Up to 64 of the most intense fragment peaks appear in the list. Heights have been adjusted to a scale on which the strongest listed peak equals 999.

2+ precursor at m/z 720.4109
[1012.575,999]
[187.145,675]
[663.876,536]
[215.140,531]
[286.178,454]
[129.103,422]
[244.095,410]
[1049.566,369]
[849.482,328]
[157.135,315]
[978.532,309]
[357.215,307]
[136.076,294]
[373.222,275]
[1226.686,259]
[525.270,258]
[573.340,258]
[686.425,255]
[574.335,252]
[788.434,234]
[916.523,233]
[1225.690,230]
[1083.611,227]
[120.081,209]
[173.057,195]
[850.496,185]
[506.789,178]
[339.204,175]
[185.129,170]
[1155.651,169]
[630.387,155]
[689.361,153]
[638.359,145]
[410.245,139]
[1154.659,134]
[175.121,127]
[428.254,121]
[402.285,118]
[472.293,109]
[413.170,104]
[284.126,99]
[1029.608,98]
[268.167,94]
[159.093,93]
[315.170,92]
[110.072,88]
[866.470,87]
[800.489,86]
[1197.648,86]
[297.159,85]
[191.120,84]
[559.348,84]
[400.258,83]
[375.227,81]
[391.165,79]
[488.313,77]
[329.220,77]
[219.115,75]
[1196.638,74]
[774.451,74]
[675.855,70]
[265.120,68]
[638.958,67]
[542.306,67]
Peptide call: TLAAAPDAVAAIIDK
Match confidence: very high, 99%
Formula: C64H110N16O21; Mass error: +2.8 ppm; Share of listed intensity explained: 46%; Bond coverage: 9 of 14; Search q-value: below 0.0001; From protein: [FeFe] hydrogenase H-cluster radical SAM maturase HydG (C3Y92_05405, A0A4P6HZ97); Order taken from the database: T1-L2, P6-D7, A8-V9, I13-K15
Ions assigned: {"y1-H2O": 129.10, "a2": 187.15, "b2": 215.14, "b3-H2O": 268.17, "APD internal": 284.13, "b3": 286.18, "a4": 329.22, "b4-H2O": 339.20, "b4": 357.22, "y3": 375.23, "a5": 400.26, "b5-H2O": 410.25, "b5": 428.25, "y4": 488.31, "y10(2+)": 506.79, "PDAVAA internal": 525.27, "y11(2+)": 542.31, "y5": 559.35, "y6": 630.39, "y8": 800.49, "y10": 1012.58, "y11": 1083.61, "y12": 1154.66, "y13": 1225.69, "y13 isotope": 1226.69}

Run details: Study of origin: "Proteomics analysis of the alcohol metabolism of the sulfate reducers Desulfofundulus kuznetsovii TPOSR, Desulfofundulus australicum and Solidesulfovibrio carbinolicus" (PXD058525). Recorded for this sample: material: cells; genotype: wild type; treatment: electron donor: ethanol; dose: 20 mM; medium: sulfate basal medium with cobalt and vitamin B12; time: mid-exponential phase. Protease: trypsin. Precursors were fragmented using HCD; instrument: Orbitrap Exploris 480.